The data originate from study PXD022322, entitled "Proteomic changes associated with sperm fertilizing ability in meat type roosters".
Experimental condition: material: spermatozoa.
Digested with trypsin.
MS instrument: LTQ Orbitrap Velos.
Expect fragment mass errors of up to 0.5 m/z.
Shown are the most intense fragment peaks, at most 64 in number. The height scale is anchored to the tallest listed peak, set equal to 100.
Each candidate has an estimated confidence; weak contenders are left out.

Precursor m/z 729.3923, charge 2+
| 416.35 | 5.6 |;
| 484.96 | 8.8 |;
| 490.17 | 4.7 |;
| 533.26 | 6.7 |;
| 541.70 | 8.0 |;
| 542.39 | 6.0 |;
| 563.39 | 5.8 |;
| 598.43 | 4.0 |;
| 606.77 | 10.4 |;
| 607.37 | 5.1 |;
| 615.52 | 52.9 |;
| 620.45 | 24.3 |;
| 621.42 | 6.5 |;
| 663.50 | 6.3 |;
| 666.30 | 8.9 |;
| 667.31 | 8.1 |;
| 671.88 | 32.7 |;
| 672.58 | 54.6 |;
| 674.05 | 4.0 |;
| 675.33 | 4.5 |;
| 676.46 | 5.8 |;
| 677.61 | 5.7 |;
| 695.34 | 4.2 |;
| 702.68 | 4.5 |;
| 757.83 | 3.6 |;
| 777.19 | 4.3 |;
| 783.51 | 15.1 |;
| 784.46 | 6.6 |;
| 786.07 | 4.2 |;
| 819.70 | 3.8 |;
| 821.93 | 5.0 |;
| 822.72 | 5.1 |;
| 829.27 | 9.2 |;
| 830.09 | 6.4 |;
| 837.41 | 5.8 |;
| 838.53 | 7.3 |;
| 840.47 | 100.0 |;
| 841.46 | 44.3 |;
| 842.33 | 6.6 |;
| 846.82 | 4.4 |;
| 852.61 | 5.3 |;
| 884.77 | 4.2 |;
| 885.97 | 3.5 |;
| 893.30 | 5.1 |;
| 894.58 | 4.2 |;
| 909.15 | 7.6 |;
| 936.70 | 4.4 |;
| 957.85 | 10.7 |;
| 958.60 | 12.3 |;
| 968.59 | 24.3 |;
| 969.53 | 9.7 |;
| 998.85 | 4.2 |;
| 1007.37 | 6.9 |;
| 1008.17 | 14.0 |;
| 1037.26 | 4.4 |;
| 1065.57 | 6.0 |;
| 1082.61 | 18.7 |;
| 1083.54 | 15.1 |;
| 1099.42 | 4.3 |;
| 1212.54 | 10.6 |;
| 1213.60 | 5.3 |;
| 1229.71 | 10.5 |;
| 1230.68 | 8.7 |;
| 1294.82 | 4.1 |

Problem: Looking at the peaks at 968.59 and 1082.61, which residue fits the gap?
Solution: The gap is 114.02, which matches asparagine (N), residue mass 114.04.

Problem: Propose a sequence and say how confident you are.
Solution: DIFNKGYGFGLVK
Probability: 0.99

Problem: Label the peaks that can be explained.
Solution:
* 416.35 = y4
* 484.96 = y9^2
* 490.17 = b4
* 563.39 = y5
* 615.52 = y11^2
* 620.45 = y6
* 621.42 = y6 M+1
* 671.88 = y12^2
* 675.33 = b6
* 783.51 = y7
* 784.46 = y7 M+1
* 838.53 = b7
* 840.47 = y8
* 841.46 = y8 M+1
* 968.59 = y9
* 969.53 = y9 M+1
* 1065.57 = y10-NH3
* 1082.61 = y10
* 1083.54 = y10 M+1
* 1099.42 = b10
* 1212.54 = b11
* 1213.60 = b11 M+1
* 1229.71 = y11
* 1230.68 = y11 M+1